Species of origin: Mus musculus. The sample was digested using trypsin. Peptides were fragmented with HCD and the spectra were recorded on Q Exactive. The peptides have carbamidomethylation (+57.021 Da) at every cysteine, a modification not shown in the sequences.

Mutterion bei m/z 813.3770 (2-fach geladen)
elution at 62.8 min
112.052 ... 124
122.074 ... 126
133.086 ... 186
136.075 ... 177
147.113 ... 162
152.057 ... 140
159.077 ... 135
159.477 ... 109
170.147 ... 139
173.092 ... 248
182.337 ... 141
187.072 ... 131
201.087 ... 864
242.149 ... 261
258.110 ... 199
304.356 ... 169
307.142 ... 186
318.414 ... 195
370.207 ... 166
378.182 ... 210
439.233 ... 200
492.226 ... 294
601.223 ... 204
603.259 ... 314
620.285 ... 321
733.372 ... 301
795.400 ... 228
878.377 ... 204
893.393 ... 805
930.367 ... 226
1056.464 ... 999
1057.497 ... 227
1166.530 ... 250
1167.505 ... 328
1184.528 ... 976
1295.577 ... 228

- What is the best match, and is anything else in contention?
  - AELQQYCIQNACK: 99%

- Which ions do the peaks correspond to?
  1056.464 = y8; 1184.528 = y9; 201.087 = b2; 893.393 = b7; 1167.505 = y9-17; 620.285 = y5; 603.259 = y5-17; 733.372 = y6; 492.226 = y4; 242.149 = int. LQ; 173.092 = a2; 378.182 = y3; 307.142 = y2; 136.075 = immonium Y; 370.207 = int. LQQ; 147.113 = y1

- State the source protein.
  Guanine nucleotide-binding protein G(I)/G(S)/G(O) subunit gamma-10 (Gng10, Q9CXP8), residues 33 to 45.

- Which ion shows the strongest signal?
  What appears at m/z 1056.464 is y8, namely the last 8 residues (YCIQNACK), charge 1+.